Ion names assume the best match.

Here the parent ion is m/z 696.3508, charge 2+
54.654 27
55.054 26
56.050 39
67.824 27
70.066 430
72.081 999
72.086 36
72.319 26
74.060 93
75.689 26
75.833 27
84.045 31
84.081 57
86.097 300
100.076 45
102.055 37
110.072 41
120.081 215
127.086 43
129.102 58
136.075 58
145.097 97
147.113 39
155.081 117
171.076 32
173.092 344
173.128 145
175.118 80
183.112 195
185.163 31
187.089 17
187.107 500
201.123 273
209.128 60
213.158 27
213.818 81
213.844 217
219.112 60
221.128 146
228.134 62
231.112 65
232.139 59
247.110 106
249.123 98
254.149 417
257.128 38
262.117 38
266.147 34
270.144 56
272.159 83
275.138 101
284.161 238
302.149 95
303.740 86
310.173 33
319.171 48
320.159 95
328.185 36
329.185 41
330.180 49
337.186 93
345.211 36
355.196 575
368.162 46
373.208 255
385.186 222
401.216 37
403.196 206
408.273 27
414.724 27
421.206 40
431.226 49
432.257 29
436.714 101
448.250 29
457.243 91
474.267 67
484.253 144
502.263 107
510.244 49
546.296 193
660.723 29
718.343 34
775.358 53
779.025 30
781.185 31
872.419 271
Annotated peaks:
- Imm-V, 72.08
- b4-H2O+, 355.20
- Imm-P, 70.07
- b3-H2O+, 254.15
- b2+, 173.09
- Imm-L/I, 86.10
- TV internal, 201.12
- y9+, 872.42
- b4+, 373.21
- Imm-F, 120.08
- TFPG internal, 403.20
- TV-H2O internal, 183.11
- y5+, 546.30
- TF-CO internal, 221.13
- TV-CO internal, 173.13
- b2-H2O+, 155.08
- b5-H2O+, 502.26
- y9++, 436.71
- TF internal, 249.12
- a2+, 145.10
- y3-NH3+, 302.15
- Imm-T, 74.06
- b3+, 272.16
- y1+, 175.12
- TF-H2O internal, 231.11
- NL internal, 228.13
- y8+, 775.36
- y10++, 510.24
- y3+, 319.17
- a4+, 345.21
- y7+, 718.34
- y4+, 432.26
Matches:
  ATVTFPGGDNLGSR	0.99
Calculated monoisotopic mass: 1390.6841 Da
Backbone bonds with an ion: 10 of 13
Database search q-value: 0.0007
Protein: UDP-N-acetylglucosamine 1-carboxyvinyltransferase (murA, A0A3F3H0B8)
Location: 108-121
Organism: Fructobacillus tropaeoli
Measured neutral mass: 1390.687 Da
Order not shown by the fragments: A1-T2, G8-D9, G12-S13

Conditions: Derived from Fructobacillus tropaeoli. Conditions of this sample: strain: CRL 2034; material: cell-free extract; medium: MRSf; time: 24 h growth; extract: size-exclusion chromatography selenium peak fraction, trypsin digest. The proteins underwent trypsin digestion. Instrument: Q Exactive HF (fragmentation by HCD).